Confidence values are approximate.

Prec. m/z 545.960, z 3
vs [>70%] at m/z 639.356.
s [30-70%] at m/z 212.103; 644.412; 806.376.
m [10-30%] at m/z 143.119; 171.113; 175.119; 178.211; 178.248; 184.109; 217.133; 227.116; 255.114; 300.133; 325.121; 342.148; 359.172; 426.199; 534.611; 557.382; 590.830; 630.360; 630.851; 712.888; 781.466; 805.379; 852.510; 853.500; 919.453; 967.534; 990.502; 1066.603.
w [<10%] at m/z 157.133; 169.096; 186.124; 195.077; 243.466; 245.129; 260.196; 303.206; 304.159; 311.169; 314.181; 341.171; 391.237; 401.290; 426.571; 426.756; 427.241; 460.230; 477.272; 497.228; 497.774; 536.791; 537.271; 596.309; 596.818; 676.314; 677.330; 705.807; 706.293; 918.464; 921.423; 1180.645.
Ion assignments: 175.12 = y1 +R | 401.29 = y3 +LL | 557.38 = y5 +GV | 644.41 = y6 +S | 781.47 = y7 +H | 391.24 = y7^2+ | 852.51 = y8 +A | 426.76 = y8^2+ | 967.53 = y9 +D | 1066.60 = y10 +V | 1180.65 = y11 +N | 590.83 = y11^2+ | 639.36 = y12^2+ +P | 426.57 = y12^3+ | 712.89 = y13^2+ +F | 212.10 = b2 +NP | 359.17 = b3 +F | 195.08 = b2-17 | 342.15 = b3-17 | 184.11 = a2 | 217.13 = PF-28 internal | 245.13 = PF internal | 426.20 = PNVD internal
Call: NPFPNVDAHSGVLLR
Conf.: confident, 99%
Modifications: none | Chemical formula: C73H114N22O21 | Matched intensity: 51% | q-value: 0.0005 | Protein: Uncharacterized protein (I4F81_004050, A0ACC3BTU6) | Location: 508-522 | Neutral mass: 1634.858 Da

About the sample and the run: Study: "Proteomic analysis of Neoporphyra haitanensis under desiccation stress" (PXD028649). Sample origin: Pyropia haitanensis. Conditions of this sample: material: thalli; treatment: desiccation to 5% relative water content. The proteins had been digested by trypsin. Fragment spectra were generated by HCD and measured on Orbitrap Fusion Lumos.